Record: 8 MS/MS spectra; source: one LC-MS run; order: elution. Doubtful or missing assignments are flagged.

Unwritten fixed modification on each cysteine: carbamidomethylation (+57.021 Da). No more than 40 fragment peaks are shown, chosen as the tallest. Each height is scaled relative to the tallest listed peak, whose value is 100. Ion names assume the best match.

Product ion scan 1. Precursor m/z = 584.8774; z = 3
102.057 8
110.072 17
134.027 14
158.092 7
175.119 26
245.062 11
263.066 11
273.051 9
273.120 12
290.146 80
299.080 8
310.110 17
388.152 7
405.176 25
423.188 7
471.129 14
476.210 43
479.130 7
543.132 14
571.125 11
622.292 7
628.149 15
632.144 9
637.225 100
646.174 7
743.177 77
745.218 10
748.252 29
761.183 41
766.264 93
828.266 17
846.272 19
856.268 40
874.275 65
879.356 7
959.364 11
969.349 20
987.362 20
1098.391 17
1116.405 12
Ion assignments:
  290.146 y(2)
  175.119 y(1)
  405.176 y(3)
  969.349 y(8)-H3PO4
  1116.405 y(9)-H3PO4
  273.120 y(2)-NH3
  388.152 y(3)-NH3
  158.092 y(1)-NH3
First choice: LDFYFQGT[Phospho]S[Phospho]EDDR (confidence 50%)

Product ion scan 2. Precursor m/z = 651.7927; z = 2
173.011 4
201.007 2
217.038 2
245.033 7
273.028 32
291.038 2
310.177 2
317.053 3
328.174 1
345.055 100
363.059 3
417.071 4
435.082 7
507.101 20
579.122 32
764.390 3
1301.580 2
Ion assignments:
  764.390 y(6)
First choice: NS[Phospho]SGLPSYEIR (confidence 30%) / NSS[Phospho]GLPSYEIR (confidence 30%)

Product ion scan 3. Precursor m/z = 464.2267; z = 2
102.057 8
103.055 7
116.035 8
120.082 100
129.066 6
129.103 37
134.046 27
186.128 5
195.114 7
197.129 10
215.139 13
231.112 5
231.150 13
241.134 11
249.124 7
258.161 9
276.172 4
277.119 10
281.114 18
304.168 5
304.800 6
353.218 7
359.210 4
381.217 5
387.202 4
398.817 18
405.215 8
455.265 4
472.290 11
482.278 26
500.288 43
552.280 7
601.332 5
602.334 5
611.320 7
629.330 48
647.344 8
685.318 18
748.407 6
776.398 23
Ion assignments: none made
First choice: not identified

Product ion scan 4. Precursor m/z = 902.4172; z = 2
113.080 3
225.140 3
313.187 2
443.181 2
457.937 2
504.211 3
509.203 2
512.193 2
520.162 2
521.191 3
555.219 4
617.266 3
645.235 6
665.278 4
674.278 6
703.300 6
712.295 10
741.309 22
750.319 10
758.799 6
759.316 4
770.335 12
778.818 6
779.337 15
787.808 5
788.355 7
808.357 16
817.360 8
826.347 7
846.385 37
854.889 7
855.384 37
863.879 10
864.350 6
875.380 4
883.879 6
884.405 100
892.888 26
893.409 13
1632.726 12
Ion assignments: none made
First choice: unassigned

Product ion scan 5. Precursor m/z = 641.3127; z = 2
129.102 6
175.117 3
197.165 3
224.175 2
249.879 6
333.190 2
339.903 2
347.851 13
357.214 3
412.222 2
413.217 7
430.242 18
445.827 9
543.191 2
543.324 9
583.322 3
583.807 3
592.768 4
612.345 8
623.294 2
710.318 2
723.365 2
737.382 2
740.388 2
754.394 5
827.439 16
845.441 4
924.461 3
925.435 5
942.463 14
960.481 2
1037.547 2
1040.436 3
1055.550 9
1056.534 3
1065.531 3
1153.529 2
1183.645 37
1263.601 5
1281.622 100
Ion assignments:
  1281.622 p
  430.242 y(4)
  827.439 y(8)-H3PO4
  942.463 y(9)-H3PO4
  543.324 y(5)
  1055.550 y(10)-H3PO4
  612.345 y(6)-H3PO4
  413.217 y(4)-NH3
  175.117 y(1)
  357.214 b(3)
  1040.436 y(9)
  333.190 y(3)
  710.318 y(6)
  1153.529 y(10)
  224.175 b(2)-H2O
First choice: KLDSQS[Phospho]LPASR (confidence 98%)
Precursor error: -1.4 ppm; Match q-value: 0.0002

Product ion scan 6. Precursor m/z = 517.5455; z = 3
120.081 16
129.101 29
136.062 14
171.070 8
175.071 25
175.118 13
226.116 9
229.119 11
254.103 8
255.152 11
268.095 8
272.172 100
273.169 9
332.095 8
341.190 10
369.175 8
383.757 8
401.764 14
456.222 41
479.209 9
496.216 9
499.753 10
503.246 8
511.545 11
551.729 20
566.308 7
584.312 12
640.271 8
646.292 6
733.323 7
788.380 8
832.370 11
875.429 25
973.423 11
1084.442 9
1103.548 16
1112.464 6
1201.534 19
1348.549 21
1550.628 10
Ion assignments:
  272.172 y(2)
  456.222 y(4)-H3PO4
  875.429 y(8)-H3PO4
  175.071 a(2)
  1348.549 y(11)
  551.729 y(9)++
  1201.534 y(10)
  1103.548 y(10)-H3PO4
  120.081 imm. F
  175.118 y(1)
  584.312 y(5)-H3PO4
  229.119 int. VE
  511.545 p-H2O+++
  973.423 y(8)
  341.190 y(3)-H3PO4
  1550.628 p
  1084.442 y(9)-H2O
  332.095 b(3)-H2O
  1112.464 b(10)
First choice: DSM[Oxidation]VESGFKDS[Phospho]PR (confidence 99%)
Precursor error: +1.7 ppm; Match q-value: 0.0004

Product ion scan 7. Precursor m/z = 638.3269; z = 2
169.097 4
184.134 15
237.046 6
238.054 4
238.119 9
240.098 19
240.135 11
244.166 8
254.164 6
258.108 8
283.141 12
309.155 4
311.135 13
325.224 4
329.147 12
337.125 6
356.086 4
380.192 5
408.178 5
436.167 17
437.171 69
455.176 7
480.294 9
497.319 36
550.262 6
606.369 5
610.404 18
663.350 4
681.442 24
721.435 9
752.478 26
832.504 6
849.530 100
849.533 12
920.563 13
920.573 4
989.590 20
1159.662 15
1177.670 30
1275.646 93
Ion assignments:
  849.530 y(8)
  1275.646 p
  497.319 y(4)
  752.478 y(7)
  681.442 y(6)
  989.590 y(10)-H3PO4
  610.404 y(5)
  920.563 y(9)
  329.147 b(4)-H3PO4
  240.135 int. APA
  480.294 y(4)-NH3
  244.166 y(2)
  258.108 b(3)-H3PO4
  254.164 int. PR
  832.504 y(8)-NH3
  606.369 int. PAALPR
  169.097 int. AP
  356.086 b(3)
First choice: STS[Phospho]APAALPRPK (confidence 90%)
Precursor error: +0.7 ppm

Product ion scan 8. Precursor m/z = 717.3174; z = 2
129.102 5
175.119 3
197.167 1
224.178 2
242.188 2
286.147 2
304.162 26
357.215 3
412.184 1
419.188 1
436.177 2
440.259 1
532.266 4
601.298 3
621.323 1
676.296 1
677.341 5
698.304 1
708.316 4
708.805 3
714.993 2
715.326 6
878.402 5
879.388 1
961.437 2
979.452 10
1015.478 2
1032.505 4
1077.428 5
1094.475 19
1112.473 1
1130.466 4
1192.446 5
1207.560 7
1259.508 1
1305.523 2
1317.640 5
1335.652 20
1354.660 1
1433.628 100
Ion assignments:
  1433.628 p
  304.162 y(2)
  1094.475 y(9)-H3PO4
  979.452 y(8)-H3PO4
  1207.560 y(10)-H3PO4
  715.326 y(6)-H3PO4
  878.402 y(7)-H3PO4
  1192.446 y(9)
  1077.428 y(8)
  1130.466 b(9)
  708.316 p-H2O++
  532.266 y(4)
  1032.505 b(9)-H3PO4
  357.215 b(3)
  601.298 y(5)-H3PO4
  175.119 y(1)
  708.805 p-NH3++
  1305.523 y(10)
  224.178 b(2)-H2O
  286.147 y(2)-H2O
  242.188 b(2)
  621.323 b(5)
  1112.473 b(9)-H2O
  419.188 y(3)
  1259.508 b(10)
First choice: KIDTYNS[Phospho]LDER (confidence 99%)
Precursor error: -2.3 ppm

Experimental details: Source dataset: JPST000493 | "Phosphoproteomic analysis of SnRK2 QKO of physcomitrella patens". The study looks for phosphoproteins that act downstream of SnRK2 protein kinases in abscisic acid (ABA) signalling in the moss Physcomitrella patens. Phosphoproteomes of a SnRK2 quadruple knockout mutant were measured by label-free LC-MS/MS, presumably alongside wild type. Conditions of this sample: organism: Physcomitrella patens. The proteins had been digested by trypsin. The data come from TripleTOF 5600.